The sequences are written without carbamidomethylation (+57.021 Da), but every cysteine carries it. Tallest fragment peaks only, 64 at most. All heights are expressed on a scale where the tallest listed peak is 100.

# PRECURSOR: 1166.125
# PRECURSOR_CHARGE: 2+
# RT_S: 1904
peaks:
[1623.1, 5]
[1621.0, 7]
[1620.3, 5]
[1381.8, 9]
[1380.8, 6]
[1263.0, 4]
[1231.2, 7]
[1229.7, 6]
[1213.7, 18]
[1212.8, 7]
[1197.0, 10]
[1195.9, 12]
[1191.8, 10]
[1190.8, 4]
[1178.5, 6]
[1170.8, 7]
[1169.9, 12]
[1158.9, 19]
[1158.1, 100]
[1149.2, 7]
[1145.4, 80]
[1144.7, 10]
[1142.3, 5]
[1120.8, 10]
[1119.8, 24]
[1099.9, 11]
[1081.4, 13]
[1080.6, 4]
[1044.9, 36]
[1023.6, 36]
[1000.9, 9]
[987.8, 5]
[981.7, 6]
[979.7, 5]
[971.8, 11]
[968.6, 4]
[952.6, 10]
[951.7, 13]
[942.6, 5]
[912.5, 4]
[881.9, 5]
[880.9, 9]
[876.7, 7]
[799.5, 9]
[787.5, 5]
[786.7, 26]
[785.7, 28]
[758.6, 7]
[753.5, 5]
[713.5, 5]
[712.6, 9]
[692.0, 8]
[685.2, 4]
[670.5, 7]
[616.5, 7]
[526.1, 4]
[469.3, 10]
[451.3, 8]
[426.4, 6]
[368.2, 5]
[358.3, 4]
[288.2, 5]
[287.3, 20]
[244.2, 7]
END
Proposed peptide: no confident match
Neutral mass: 2330.235 Da

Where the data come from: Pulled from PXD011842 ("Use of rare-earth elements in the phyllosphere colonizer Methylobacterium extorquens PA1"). The sample originates from Methylorubrum extorquens PA1. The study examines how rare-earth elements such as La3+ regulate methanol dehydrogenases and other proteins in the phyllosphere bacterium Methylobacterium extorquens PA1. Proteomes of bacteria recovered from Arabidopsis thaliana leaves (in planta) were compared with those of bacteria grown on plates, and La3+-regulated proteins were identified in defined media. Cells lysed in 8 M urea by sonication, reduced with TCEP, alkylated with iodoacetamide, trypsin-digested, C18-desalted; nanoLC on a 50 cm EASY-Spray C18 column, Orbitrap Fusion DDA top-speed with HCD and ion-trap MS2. Sample details: strain: PA1; material: bacterial cells. The proteins were cleaved with trypsin. Instrument: Orbitrap Fusion, HCD. Fragment tolerance: 0.5 m/z.